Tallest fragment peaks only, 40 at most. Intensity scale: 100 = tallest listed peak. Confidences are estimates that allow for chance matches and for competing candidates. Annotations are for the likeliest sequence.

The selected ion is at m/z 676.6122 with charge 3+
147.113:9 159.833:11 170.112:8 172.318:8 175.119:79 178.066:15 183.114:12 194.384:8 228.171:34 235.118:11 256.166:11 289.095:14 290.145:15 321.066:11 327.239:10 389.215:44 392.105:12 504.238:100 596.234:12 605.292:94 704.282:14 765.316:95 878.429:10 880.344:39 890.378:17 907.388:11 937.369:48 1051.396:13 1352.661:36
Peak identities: {"175.119": "y1 +R", "290.145": "y2 +D", "389.215": "y3 +V", "504.238": "y4 +D", "605.292": "y5 +T", "765.316": "y6 +C(+57.02)", "880.344": "y7 +D", "937.369": "y8 +G", "1051.396": "y9 +N", "228.171": "b2 +VK", "327.239": "b3 +V", "890.378": "b7", "289.095": "internal C(+57.02)Q"}
Candidate: VKVC(+57.02)QC(+57.02)DSNGDC(+57.02)TDVDR 99%
Modifications: carbamidomethylation on C4, carbamidomethylation on C6 and carbamidomethylation on C12
Elemental formula: C76H126N26O33S3
Bond coverage: 12 of 16
Protein: Cadherin-2 (CDH2, P19022)
Location: 698-714
Protein's organism: Homo sapiens

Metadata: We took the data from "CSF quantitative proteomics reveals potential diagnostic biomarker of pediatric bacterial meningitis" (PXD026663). The biological source of the sample is Homo sapiens. Recorded for this sample: material: cerebrospinal fluid. Digestion enzyme: trypsin. MS instrument: Q Exactive. Charge deconvolution was applied to those fragments whose charge was readable.